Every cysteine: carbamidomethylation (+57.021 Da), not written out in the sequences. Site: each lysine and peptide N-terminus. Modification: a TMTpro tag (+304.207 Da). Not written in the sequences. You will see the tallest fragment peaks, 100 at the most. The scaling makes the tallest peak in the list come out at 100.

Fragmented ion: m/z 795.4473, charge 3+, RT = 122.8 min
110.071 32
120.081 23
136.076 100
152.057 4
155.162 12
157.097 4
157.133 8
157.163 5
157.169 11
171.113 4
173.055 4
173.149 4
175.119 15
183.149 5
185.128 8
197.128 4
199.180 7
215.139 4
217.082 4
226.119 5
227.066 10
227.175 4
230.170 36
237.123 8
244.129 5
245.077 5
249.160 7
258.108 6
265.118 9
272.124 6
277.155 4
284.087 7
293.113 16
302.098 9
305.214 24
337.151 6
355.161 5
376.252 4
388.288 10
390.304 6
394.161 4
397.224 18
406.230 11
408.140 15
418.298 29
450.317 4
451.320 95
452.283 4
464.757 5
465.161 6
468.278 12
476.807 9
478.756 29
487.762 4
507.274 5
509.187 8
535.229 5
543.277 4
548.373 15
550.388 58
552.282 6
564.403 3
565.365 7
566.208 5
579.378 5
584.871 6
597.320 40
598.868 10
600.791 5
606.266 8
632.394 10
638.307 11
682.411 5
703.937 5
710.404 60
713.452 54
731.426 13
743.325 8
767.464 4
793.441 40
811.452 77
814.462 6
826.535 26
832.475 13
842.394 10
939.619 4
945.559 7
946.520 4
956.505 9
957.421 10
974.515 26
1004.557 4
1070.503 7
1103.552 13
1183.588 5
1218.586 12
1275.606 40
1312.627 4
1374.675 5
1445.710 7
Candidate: YEITYEDGVAILYVK, secure, 99%
Modified residues: only the fixed ones
Molecular formula: C100[13C]14H176N18[15N]4O32
Calculated mass: 2383.3172 Da
Matched intensity: 63%
Bond coverage: 14 of 14
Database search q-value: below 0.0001
From protein: Titin (TTN, Q8WZ42)
Position in protein: 32542-32556
Species: Homo sapiens
Peak annotations: y1 451.320, y2 550.388, y3 713.452, y4 826.535, y5 939.619, b1 468.278, b2 597.320, b3 710.404, b4 811.452, b5 974.515, b6 1103.552, b7 1218.586, b8 1275.606, b9 1374.675, b10 1445.710, b4-18 793.441, b5-18 956.505, a3 682.411, a5 946.520, internal-GV 157.097, internal-AI-28 157.133, internal-VA 171.113, internal-DG 173.055, internal-AI 185.128, internal-IT-18 197.128, internal-IL-28 199.180, internal-IT 215.139, internal-ED-28 217.082, internal-ED-18 227.066, internal-IL 227.175, internal-TY-28 237.123, internal-ED 245.077, internal-LY-28 249.160, internal-TY 265.118, internal-DGV 272.124, internal-LY 277.155, internal-EDG-18 284.087, internal-YE 293.113, internal-EDG 302.098, internal-TYE 394.161, internal-YED 408.140, internal-YEDG 465.161, internal-TYED 509.187, immonium Y 136.076, tag ion 305.214

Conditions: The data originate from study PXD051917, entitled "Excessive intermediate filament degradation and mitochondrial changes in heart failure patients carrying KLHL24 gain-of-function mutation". The sample was obtained from Homo sapiens. Digestion was done with trypsin. Run on Orbitrap Exploris 480, fragmented with HCD.